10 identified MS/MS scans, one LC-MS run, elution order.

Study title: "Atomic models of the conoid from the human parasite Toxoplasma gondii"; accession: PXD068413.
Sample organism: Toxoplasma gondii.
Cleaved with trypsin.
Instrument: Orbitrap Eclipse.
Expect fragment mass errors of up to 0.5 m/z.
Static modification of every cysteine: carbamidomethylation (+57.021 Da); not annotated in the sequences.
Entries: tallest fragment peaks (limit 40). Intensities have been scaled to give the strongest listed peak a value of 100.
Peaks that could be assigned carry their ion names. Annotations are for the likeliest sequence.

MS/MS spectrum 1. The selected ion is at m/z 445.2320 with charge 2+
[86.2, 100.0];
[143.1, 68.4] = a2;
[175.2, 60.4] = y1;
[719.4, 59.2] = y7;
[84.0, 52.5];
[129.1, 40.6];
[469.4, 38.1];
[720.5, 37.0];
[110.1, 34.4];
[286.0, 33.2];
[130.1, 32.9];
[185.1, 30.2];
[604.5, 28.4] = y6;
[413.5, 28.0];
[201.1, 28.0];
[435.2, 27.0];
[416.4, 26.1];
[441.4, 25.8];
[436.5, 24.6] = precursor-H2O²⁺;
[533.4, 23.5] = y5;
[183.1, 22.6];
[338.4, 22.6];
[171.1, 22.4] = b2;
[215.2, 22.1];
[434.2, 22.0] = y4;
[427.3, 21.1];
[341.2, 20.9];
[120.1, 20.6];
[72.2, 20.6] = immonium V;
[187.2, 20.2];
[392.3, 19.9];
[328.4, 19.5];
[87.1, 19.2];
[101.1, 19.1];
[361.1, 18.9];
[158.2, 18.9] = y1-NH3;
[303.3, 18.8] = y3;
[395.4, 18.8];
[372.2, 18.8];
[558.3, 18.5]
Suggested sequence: AVDAVMGAR
ID confidence: 99%
Formula: C36H64N12O12S; Calculated mass: 888.4487 Da; Explained intensity: 31%

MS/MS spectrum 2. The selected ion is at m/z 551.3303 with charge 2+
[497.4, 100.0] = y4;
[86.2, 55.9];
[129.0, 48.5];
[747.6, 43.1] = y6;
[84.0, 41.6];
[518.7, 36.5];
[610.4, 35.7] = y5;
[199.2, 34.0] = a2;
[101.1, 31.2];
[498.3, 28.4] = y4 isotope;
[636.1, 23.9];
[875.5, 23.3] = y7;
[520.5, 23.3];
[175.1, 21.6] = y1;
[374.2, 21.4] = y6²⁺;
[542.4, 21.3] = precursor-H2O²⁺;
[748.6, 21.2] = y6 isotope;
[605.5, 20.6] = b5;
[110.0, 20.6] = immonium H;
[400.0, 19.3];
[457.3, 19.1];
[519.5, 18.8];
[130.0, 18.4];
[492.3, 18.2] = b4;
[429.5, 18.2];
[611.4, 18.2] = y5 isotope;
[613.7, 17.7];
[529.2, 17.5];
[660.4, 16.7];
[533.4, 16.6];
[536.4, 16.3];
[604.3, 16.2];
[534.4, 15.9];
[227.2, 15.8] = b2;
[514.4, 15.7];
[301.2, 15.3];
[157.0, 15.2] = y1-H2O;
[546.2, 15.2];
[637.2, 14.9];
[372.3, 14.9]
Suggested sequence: ILQHLPQPR
ID confidence: 99%
Formula: C50H84N16O12; Calculated mass: 1100.6455 Da; Explained intensity: 46%

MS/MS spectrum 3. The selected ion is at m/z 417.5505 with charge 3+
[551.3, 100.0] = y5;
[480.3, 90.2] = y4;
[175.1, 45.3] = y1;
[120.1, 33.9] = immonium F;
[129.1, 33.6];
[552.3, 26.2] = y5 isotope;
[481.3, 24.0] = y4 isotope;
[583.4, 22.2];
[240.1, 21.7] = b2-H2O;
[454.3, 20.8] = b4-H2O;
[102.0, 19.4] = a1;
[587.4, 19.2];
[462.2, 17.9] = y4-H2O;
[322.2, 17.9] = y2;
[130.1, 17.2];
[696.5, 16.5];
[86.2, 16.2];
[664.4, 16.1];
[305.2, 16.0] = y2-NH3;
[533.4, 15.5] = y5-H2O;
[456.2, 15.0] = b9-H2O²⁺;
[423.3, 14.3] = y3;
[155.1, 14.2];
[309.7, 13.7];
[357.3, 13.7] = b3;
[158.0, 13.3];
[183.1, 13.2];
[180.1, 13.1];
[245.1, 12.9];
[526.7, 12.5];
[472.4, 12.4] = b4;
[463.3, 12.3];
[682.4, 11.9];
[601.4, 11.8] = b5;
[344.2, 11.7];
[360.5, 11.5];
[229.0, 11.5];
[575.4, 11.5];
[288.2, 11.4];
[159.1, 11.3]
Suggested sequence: EKVDEVAGTFR
ID confidence: 99%
Formula: C54H87N15O19; Calculated mass: 1249.6303 Da; Explained intensity: 61%

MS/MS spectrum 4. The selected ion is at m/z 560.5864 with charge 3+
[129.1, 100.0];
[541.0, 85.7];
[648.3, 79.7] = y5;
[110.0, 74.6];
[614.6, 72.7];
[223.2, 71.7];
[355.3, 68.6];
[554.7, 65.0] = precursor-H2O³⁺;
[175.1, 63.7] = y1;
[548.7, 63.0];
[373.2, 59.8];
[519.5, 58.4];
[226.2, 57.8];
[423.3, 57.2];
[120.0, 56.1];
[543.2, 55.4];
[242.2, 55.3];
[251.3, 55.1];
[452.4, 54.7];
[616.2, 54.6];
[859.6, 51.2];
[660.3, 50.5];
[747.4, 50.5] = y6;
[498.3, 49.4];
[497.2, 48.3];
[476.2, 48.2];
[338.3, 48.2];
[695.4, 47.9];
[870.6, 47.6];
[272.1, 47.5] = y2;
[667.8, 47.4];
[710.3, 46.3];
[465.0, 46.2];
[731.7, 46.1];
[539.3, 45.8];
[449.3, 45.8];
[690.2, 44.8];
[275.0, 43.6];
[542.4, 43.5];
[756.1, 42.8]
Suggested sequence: ENGYQGGVQVCESPR
ID confidence: 90%
Formula: C68H106N22O26S; Calculated mass: 1678.7369 Da; Explained intensity: 14%

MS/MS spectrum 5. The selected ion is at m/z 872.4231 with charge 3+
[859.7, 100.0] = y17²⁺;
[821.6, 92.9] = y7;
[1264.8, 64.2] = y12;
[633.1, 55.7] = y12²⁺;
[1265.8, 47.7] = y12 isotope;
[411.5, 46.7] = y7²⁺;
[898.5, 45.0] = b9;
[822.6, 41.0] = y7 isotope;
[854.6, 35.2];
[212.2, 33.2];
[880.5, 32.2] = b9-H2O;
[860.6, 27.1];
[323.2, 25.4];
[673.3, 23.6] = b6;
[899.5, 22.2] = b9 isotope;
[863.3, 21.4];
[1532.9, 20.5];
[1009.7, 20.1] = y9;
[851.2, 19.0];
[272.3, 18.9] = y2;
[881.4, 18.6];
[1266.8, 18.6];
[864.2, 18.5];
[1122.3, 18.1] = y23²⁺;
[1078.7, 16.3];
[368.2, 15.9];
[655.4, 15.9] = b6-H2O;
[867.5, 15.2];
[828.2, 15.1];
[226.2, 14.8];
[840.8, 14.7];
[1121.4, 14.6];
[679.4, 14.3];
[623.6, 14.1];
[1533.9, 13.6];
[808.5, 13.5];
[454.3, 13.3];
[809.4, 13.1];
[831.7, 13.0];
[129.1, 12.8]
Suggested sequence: M(+15.99)QPQTAPGAPPAGMPGTGMPPQQVPR
ID confidence: 90%
Formula: C111H179N33O34S3; Calculated mass: 2614.2454 Da; Explained intensity: 59%

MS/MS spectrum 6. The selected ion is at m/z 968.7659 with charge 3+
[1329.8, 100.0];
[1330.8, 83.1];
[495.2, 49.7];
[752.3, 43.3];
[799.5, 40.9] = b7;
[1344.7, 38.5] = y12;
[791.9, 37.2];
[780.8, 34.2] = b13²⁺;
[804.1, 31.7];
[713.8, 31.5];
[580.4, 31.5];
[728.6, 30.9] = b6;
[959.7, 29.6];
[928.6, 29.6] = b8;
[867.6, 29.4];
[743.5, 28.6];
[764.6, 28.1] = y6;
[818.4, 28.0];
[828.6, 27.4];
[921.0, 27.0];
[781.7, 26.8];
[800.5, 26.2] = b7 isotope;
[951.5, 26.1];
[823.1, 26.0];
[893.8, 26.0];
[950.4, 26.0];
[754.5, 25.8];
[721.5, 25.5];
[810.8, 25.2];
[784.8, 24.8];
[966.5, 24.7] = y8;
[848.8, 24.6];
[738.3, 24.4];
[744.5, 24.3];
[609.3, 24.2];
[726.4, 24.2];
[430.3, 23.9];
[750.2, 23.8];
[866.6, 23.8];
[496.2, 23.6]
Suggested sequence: HVCAFLAEM(+15.99)EENIGSSM(+15.99)TTEAFLER
ID confidence: 90%
Formula: C122H190N32O44S3; Calculated mass: 2903.2776 Da; Explained intensity: 20%

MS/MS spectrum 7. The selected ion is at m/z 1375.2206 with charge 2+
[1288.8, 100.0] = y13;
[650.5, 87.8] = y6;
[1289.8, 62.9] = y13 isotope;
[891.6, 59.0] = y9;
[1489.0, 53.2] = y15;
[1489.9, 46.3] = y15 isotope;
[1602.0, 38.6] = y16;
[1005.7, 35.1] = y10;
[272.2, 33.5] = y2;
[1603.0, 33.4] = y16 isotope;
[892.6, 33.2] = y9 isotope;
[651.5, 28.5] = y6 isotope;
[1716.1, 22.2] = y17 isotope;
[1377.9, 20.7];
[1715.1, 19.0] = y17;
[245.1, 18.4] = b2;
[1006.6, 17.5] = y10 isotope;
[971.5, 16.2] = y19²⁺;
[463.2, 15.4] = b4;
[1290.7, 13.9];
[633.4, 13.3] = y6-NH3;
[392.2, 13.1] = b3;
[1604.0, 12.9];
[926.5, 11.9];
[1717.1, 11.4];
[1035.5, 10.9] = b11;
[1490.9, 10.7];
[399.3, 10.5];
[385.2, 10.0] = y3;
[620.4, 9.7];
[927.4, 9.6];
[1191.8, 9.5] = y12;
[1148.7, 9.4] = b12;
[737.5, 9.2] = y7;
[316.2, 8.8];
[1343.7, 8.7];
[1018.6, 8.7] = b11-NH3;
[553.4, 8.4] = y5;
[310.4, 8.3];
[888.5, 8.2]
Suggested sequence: M(+15.99)PFASSGGGNLLLLSPSVNPGSPPAIPR
ID confidence: 99%
Formula: C122H197N33O37S; Calculated mass: 2748.4269 Da; Explained intensity: 85%

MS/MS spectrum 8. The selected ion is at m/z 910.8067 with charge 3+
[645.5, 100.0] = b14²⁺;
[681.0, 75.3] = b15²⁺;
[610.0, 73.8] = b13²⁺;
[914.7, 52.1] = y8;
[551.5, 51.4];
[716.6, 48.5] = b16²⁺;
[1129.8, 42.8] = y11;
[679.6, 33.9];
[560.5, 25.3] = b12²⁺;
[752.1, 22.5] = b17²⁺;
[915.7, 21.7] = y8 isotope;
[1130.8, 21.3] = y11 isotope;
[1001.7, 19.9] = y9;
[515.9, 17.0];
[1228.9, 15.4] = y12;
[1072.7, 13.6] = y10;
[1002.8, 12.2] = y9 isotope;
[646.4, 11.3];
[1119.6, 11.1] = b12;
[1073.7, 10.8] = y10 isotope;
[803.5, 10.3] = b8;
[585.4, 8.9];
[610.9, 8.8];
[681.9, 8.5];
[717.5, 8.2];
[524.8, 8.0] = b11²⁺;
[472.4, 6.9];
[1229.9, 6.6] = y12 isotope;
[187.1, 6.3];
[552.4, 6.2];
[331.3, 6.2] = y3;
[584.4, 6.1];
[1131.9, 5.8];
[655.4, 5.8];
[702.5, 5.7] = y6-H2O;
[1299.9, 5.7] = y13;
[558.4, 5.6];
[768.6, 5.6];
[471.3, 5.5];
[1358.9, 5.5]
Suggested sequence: TPEAM(+15.99)DAASASAVAAAAVGASPPIYIALK
ID confidence: 90%
Formula: C120H196N30O40S; Calculated mass: 2729.3946 Da; Explained intensity: 75%

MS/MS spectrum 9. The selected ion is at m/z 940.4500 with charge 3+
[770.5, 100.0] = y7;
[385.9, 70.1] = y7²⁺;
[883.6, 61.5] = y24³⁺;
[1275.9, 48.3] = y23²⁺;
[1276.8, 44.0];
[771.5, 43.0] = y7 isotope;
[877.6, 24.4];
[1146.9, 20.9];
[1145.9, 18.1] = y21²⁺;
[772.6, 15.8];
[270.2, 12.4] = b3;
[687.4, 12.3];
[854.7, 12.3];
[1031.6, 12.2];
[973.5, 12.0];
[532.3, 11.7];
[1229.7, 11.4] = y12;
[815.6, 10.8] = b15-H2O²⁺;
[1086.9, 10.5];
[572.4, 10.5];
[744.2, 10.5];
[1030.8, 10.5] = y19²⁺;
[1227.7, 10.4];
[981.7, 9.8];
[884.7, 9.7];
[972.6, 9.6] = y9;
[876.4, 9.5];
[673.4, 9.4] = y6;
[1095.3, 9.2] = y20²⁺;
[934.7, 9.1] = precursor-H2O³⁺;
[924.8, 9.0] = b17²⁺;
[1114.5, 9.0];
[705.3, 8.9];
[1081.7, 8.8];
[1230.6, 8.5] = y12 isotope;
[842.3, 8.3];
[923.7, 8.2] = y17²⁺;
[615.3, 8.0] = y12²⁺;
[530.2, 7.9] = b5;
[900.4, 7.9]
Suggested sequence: DGPPYTEVDFLDQLGSLSDPPEGSRK
ID confidence: 90%
Formula: C123H187N31O45; Calculated mass: 2818.3297 Da; Explained intensity: 62%

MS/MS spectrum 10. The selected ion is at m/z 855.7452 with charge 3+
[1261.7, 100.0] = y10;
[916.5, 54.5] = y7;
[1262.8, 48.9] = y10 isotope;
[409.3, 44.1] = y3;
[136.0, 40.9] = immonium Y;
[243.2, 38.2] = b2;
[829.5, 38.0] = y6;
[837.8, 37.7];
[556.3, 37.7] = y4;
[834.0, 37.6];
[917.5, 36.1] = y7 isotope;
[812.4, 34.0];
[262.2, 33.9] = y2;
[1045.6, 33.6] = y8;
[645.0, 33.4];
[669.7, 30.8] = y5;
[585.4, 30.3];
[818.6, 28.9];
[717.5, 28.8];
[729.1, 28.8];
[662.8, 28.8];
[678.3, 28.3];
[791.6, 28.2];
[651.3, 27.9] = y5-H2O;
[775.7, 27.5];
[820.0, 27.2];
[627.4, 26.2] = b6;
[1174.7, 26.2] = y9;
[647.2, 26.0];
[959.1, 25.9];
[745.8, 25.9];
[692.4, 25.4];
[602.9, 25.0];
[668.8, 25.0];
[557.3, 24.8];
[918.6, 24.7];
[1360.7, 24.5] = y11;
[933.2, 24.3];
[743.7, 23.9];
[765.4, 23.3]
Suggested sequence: LESPTVSSLYQVSEESCLFFSR
ID confidence: 99%
Formula: C113H173N27O39S; Calculated mass: 2564.2105 Da; Explained intensity: 49%